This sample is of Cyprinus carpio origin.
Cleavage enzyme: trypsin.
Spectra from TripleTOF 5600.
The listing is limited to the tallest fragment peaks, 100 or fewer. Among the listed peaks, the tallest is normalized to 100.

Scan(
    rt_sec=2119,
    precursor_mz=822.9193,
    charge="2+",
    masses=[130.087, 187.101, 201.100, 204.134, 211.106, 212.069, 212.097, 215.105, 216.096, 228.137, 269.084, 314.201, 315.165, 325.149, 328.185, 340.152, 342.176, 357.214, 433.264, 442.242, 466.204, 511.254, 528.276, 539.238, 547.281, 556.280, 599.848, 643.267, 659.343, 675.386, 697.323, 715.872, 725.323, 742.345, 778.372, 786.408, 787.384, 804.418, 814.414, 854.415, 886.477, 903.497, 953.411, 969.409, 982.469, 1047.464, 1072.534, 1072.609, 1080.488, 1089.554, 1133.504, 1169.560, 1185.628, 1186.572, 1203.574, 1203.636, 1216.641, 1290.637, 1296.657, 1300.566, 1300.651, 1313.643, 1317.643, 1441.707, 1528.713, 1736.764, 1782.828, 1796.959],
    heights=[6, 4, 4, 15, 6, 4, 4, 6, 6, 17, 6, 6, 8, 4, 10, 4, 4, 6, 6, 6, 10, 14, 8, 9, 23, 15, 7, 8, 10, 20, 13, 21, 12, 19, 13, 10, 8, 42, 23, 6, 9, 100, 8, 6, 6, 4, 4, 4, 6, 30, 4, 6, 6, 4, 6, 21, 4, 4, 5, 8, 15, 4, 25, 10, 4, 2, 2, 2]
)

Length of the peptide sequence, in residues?
14 residues long.

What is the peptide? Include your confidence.
VDINNWVEKNTQGK [high]

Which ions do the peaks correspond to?
130.09 (y1-NH3); 204.13 (y2); 215.11 (b2); 216.10 (internal NT); 315.17 (y3-NH3); 328.19 (b3); 342.18 (internal INN); 357.21 (internal VEK); 528.28 (a5); 539.24 (b5-NH3); 547.28 (y5); 556.28 (b5); 659.34 (y11^2); 675.39 (y6); 715.87 (y12^2); 725.32 (b6-NH3); 742.35 (b6); 786.41 (y7-H2O); 787.38 (y7-NH3); 804.42 (y7); 814.41 (precursor-NH3^2); 886.48 (y8-NH3); 903.50 (y8); 1072.53 (y9-NH3); 1089.55 (y9); 1186.57 (y10-NH3); 1203.64 (y10); 1300.65 (y11-NH3); 1313.64 (b11); 1317.64 (y11); 1441.71 (b12); 1528.71 (y13-NH3)

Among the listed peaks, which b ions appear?
b2, b3, b5, b6, b11 and b12.

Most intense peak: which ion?
Peak m/z 903.497 -> y8: the last 8 residues (VEKNTQGK), charge 1+.

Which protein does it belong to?
Serpin B6 (A0A8C1IQT7), residues 188 to 201 (not unique: other genes encoding it, 7).